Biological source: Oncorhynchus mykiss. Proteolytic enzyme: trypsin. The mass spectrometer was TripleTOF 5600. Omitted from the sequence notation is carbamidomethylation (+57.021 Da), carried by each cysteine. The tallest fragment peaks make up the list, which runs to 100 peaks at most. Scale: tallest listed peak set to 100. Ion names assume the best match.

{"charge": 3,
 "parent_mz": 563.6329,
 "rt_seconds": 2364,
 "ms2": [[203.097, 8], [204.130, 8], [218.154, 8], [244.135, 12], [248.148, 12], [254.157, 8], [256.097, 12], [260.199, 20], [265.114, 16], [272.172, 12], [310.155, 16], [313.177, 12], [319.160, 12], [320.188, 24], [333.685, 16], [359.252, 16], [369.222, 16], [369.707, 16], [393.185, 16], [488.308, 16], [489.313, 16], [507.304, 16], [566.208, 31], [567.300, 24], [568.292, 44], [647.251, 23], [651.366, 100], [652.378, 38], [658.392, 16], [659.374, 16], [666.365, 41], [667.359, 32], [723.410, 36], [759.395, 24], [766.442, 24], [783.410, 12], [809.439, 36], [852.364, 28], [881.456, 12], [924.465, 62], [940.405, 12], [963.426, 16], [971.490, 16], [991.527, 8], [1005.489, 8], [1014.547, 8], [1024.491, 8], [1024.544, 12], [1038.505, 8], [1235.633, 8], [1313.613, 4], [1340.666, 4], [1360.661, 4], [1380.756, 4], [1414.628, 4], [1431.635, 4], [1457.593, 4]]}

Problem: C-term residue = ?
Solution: K, that is, lysine.

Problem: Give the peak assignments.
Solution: y2 +IK at 260.199 | y4 +EV at 488.308 | y5 +Y at 651.366 | y7 +SA at 809.439 | y8 +D at 924.465 | b3 +ATH at 310.155 | b5 +KE at 567.300 | b6 +V at 666.365 | b6++ at 333.685 | b10 at 1038.505 | b12-NH3 at 1313.613

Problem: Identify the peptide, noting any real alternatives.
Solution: ATHKEVVDSAYEVIK
Chance of being right: 99%

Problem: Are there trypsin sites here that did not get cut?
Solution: 1, C-terminal to K4.

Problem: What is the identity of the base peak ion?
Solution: That peak, m/z 651.366, is y5: the last 5 residues (YEVIK), charge 1+.

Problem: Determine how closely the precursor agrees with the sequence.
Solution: Computed m/z 563.6333, giving -0.7 ppm error.